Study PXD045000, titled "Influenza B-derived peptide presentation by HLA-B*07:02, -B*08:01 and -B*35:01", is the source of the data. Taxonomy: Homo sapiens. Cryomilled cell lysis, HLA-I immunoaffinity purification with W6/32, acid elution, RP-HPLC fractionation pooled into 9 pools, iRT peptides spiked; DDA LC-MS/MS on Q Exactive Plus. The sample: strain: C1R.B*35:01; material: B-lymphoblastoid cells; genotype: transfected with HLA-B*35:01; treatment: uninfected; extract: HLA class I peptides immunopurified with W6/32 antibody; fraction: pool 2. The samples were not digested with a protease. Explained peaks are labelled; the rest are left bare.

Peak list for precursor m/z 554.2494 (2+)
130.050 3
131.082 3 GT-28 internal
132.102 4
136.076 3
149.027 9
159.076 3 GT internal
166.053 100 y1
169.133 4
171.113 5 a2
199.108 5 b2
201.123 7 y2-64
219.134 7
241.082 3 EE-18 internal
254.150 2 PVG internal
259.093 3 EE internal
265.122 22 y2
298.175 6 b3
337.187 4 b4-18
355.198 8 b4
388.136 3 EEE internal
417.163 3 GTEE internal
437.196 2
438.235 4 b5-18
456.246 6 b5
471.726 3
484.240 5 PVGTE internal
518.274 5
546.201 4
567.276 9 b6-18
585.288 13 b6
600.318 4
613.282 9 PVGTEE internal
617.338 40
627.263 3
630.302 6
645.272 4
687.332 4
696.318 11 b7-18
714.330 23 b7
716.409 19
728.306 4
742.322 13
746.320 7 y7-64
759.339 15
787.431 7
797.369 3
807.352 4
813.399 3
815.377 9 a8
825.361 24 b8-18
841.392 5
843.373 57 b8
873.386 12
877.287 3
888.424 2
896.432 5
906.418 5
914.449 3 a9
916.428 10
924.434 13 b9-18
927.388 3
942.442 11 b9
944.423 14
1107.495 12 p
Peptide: TPVGTEEEVM(ox)
Conf.: 0.99
Modifications: oxidation on M10; Elemental formula: C45H74N10O20S; Intensity explained: 63%; Bonds covered: 8 of 9; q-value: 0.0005; Taxon: Homo sapiens; Residues whose order the peaks leave open: T1-P2